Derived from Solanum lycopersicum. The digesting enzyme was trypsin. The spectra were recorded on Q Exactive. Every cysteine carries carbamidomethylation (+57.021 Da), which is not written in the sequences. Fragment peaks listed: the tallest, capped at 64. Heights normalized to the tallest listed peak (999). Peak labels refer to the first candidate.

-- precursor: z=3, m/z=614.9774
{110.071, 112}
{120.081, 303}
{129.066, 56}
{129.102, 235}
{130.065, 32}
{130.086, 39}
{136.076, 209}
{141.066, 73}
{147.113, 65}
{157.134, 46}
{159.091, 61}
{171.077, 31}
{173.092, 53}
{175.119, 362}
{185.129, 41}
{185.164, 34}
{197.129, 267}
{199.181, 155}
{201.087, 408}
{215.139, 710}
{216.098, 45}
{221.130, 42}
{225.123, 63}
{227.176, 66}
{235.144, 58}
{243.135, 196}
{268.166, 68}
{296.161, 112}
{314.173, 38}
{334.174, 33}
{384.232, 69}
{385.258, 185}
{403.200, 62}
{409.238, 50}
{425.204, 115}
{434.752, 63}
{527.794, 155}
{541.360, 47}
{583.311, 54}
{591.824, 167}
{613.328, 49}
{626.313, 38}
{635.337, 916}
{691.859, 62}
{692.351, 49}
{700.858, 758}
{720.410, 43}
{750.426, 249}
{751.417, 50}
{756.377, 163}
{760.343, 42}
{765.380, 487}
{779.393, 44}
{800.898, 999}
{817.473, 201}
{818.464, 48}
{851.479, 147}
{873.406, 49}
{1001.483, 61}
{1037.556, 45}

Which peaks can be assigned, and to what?
y1 175.119; y3 385.258; y4 541.360; y6^2 384.232; y7^2 434.752; y8^2 527.794; y9^2 591.824; y10^2 635.337; y11^2 700.858; y12^2 765.380; y13^2 800.898; b2 243.135; b3 314.173; y6-17 750.426; y7-17 851.479; y8-17 1037.556; y9-17^2 583.311; y11-18^2 691.859; y11-17^2 692.351; y12-18^2 756.377; b2-18 225.123; b3-18 296.161; b4-18 425.204; a2 215.139; internal LA-28 157.134; internal AE-28 173.092; internal LA 185.129; internal AE 201.087; internal SQ 216.098; Imm-W 159.091

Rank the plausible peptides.
1) ELAEMSQWTPERPLR | 99%